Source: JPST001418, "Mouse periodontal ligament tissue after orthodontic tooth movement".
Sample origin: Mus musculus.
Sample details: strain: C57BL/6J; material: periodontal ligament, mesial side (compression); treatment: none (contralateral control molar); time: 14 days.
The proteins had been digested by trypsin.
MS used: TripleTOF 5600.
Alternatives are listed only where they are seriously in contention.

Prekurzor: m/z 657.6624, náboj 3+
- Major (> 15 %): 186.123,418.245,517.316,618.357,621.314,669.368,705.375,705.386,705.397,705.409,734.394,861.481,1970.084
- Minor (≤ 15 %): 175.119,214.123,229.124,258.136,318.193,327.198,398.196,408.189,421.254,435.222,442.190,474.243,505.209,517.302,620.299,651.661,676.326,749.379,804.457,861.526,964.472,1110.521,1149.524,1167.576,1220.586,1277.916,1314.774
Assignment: NVIM(ox)FLGDGM(ox)GVSTVTAAR
Confidence: very high, 99%
Modifications: oxidation on M4 and oxidation on M10
Chemical formula: C83H139N23O28S2
Calculated monoisotopic mass: 1969.9601 Da
Cleavages seen: 12 of 18
Identified fragments: 175.119 is y1, 186.123 is a2, 214.123 is b2, 327.198 is b3, 418.245 is y4, 474.243 is b4, 517.316 is y5, 618.357 is y6, 621.314 is b5, 651.661 is p-H2O 3+, 705.386 is y7, 734.394 is b6, 749.379 is y15 2+, 804.457 is y8, 861.481 is y9, 1149.524 is b11-H2O